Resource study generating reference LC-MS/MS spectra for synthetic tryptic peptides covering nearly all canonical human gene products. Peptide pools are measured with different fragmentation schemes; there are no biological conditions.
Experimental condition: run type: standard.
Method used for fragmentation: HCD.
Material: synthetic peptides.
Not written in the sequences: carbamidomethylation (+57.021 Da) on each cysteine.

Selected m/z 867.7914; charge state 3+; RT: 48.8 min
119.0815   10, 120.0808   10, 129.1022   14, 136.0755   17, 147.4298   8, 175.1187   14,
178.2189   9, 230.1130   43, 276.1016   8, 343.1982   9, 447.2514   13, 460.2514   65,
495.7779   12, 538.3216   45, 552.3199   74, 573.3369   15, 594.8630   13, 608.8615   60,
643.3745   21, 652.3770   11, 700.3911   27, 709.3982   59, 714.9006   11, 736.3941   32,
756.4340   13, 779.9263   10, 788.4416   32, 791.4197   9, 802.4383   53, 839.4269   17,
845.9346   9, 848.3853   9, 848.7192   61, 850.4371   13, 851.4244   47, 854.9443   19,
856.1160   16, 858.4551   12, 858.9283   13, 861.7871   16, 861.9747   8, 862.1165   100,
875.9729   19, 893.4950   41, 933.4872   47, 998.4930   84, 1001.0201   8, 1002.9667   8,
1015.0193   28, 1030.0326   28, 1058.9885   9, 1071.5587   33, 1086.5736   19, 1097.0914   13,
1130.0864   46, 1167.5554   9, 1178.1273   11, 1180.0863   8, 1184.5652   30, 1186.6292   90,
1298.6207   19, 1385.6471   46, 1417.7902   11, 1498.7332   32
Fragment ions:
- 175.12: y1
- 460.25: y4
- 573.34: y5
- 736.39: y6
- 851.42: y7
- 998.49: y8
- 1184.57: y9
- 1298.62: y10
- 1385.65: y11
- 1498.73: y12
- 854.94: y14++
- 1030.03: y17++
- 1086.57: y18++
- 1130.09: y19++
- 1186.63: y20++
- 791.42: y20+++
- 230.11: b2
- 343.20: b3
- 756.43: b7
- 893.50: b8
- 447.25: b8++
- 495.78: b9++
- 552.32: b10++
- 608.86: b11++
- 652.38: b12++
- 1417.79: b13
- 709.40: b13++
- 802.44: b14++
- 875.97: b15++
- 933.49: b16++
- 1015.02: b17++
- 1071.56: b18++
- 1167.56: y9-NH3
- 845.93: y14-H2O++
- 643.37: b12-H2O++
- 700.39: b13-H2O++
- 861.79: p-H2O+++
- 862.12: p-NH3+++
- 120.08: imm. F
- 136.08: imm. Y
Match: TQLSLGRHPIISNWFDYIPSTR - almost certain, 99%
Modifications: none
Monoisotopic mass: 2600.3500 Da
Share of listed intensity explained: 78%
Bonds covered: 17 of 21
Measured neutral mass: 2600.352 Da
Order not shown by the fragments: T1-Q2, G6-R7, P19-T21